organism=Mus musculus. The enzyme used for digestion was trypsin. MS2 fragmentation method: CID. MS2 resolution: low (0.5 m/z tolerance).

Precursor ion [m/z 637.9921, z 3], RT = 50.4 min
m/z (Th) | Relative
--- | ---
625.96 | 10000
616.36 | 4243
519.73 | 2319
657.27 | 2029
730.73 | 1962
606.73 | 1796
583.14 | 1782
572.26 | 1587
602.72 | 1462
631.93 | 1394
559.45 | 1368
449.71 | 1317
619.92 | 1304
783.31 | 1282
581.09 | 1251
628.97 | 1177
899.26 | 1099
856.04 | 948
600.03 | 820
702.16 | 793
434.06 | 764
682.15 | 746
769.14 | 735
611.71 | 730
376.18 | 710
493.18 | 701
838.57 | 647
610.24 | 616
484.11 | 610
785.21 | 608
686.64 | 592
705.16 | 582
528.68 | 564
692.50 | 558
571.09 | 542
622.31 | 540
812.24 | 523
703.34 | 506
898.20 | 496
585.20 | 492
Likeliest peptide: (tmt)-IANEQISASSTFSDGR, secure, 99%
Modified residues: a TMT 6/10/11-plex tag on the N-terminus; Molecular formula: C77[13C]4H131N22[15N]O30; Precursor error: +0.4 ppm; Explained intensity: 34%; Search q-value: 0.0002; Neutral mass: 1910.954 Da; Residues the ladder does not order: I1-E4, Q5-I6, S7-A8, D14-R16
Ion assignments: 434.06 -> y4; 581.09 -> y5; 682.15 -> y6; 769.14 -> y7; 657.27 -> b4; 449.71 -> b6 2+; 528.68 -> b8 2+; 572.26 -> b9 2+; 783.31 -> b13 2+; 519.73 -> b8-H2O 2+; 606.73 -> b10-H2O 2+; 730.73 -> b12-H2O 2+; 631.93 -> precursor-H2O 3+